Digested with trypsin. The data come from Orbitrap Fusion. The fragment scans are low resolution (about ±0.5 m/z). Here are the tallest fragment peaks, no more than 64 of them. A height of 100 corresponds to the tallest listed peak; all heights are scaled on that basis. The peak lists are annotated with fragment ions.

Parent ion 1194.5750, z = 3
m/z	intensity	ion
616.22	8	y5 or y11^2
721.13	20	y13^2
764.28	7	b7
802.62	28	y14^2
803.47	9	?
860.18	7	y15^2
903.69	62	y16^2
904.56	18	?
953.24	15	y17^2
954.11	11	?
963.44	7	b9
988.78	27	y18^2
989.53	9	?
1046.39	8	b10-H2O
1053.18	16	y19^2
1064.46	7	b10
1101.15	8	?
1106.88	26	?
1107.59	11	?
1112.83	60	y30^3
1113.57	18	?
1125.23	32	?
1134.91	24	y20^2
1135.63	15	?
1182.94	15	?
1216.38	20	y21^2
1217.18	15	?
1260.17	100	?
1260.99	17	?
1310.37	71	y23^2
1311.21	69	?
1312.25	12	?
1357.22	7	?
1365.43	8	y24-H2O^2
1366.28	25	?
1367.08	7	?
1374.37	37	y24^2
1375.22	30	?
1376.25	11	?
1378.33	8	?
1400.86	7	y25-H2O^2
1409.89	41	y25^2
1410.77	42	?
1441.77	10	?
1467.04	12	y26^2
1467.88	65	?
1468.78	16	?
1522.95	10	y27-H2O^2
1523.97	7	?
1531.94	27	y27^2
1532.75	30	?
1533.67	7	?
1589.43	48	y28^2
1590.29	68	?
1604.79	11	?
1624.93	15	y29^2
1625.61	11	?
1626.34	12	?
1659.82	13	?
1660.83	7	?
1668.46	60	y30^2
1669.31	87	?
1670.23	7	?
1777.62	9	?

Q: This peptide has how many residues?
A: 32 residues in total.

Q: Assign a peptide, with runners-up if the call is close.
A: FVSADEDAQTSYYEAVSDYPLGEITVDKVELK - almost certain, 99%

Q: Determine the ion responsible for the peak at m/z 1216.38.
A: The ion observed at m/z 1216.38 is y21^2. It represents the last 21 residues (YYEAVSDYPLGEITVDKVELK), charge 2+.

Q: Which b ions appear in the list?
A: b7, b9 and b10.